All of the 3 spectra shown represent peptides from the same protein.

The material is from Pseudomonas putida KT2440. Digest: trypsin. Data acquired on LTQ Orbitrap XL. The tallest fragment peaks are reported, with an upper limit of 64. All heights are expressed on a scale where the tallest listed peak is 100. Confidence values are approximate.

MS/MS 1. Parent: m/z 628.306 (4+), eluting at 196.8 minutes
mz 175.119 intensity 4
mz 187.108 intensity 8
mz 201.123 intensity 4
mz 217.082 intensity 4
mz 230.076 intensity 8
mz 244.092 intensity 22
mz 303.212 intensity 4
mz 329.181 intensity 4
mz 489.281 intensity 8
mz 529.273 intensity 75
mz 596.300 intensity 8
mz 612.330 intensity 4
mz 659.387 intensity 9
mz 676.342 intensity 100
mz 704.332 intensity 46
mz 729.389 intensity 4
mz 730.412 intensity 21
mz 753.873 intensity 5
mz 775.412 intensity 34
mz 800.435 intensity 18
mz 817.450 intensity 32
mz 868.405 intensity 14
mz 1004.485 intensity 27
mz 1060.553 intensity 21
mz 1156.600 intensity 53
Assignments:
m/z 676.342: b6
m/z 529.273: b5
m/z 704.332: y13++
m/z 775.412: b7
m/z 817.450: y8
m/z 1004.485: b9
m/z 730.412: y7
m/z 1060.553: y10
m/z 800.435: y8-NH3
m/z 868.405: y16++
m/z 659.387: y6
m/z 230.076: internal ND
m/z 489.281: y4
m/z 187.108: internal VS
m/z 596.300: y11++
m/z 753.873: y14++
m/z 201.123: internal TV
m/z 329.181: internal SAAV
m/z 303.212: y2
m/z 217.082: internal SE
Match: RTVGDFVNDVSEMGWSAAVADRK
Certainty: secure

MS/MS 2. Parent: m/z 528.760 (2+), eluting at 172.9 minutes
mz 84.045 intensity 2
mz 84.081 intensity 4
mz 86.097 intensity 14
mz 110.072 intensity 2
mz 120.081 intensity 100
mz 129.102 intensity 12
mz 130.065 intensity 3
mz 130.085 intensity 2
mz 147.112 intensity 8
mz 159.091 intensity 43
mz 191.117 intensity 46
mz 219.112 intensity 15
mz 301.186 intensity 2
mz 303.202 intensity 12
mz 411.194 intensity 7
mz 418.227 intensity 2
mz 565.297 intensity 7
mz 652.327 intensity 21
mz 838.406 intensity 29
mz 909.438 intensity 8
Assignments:
m/z 120.081: immonium F
m/z 191.117: a2
m/z 159.091: immonium W
m/z 838.406: y7
m/z 652.327: y6
m/z 219.112: b2
m/z 129.102: y1-H2O
m/z 303.202: y3
m/z 909.438: y8
m/z 147.112: y1
m/z 411.194: y7-NH3++
m/z 565.297: y5
m/z 84.081: immonium K-NH3
m/z 418.227: y4
m/z 130.085: y1-NH3
Match: FAWSFDGVK
Certainty: secure

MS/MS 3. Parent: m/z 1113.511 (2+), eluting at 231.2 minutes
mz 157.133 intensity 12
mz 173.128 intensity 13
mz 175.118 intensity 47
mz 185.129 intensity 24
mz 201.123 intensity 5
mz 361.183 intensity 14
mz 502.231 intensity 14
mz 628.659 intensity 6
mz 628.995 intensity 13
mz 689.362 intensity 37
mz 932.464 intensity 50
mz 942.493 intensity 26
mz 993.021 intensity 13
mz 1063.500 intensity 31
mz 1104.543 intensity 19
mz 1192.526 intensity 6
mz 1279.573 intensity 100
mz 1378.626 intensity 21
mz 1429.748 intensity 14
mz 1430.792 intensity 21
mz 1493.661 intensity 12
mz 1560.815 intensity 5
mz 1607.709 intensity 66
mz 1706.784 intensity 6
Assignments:
m/z 1279.573: y12
m/z 1607.709: y15
m/z 932.464: y9
m/z 175.118: y1
m/z 689.362: y7
m/z 1063.500: y10
m/z 1378.626: y13
m/z 361.183: y3
m/z 502.231: b5-H2O
m/z 173.128: a2
m/z 1493.661: y14
m/z 1706.784: y16
m/z 1192.526: y11
m/z 201.123: b2
Match: TVGDFVNDVSEMGWSAAVADR
Certainty: secure

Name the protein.
Copper resistance protein A (copA-II, Q88C03).

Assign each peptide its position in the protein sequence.
RTVGDFVNDVSEMGWSAAVADRK (204-226), TVGDFVNDVSEMGWSAAVADR (205-225), FAWSFDGVK (567-575).

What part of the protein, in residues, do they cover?
Coverage: 32 of 669 residues, 5%.